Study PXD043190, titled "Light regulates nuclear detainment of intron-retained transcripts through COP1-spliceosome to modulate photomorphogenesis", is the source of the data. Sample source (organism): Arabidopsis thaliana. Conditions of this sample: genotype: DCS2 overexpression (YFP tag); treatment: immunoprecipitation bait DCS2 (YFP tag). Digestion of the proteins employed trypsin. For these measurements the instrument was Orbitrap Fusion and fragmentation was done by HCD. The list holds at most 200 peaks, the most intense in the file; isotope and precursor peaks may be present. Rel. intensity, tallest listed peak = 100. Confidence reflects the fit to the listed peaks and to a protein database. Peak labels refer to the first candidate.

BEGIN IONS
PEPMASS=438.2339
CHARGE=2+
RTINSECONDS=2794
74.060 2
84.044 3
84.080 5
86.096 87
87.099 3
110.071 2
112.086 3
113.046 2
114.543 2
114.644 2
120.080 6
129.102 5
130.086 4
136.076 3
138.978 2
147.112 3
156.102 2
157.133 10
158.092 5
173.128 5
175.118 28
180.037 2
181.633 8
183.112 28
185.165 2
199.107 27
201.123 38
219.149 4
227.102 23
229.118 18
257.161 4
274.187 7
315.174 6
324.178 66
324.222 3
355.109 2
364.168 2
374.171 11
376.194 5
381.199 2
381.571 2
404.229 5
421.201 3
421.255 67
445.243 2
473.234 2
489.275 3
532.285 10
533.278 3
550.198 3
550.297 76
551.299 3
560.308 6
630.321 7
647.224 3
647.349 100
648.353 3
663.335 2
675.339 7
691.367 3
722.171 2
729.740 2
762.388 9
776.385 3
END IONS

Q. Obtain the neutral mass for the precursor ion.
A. 874.453 Da, calculated as (m/z − 1.00728) × 2.

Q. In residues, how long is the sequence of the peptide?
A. 7 residues in total.

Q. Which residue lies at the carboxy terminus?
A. Arginine, R.

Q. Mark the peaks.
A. y1 175.12, y2 274.19, y3 421.26, y4 550.30, y5 647.35, y5++ 324.18, b2 229.12, y1-NH3 158.09, y2-NH3 257.16, y3-NH3 404.23, y4-H2O 532.29, y5-NH3 630.32, y5-H2O++ 315.17, a2 201.12, internal PE-CO 199.11, internal PE 227.10, internal PEF 374.17, Imm-E-H2O 84.04, Imm-L/I 86.10, Imm-R-NH3 112.09, Imm-F 120.08, Imm-L/I isotope 87.10, y4 isotope 551.30, y5 isotope 648.35

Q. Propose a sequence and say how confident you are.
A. LDPEFVR (99%)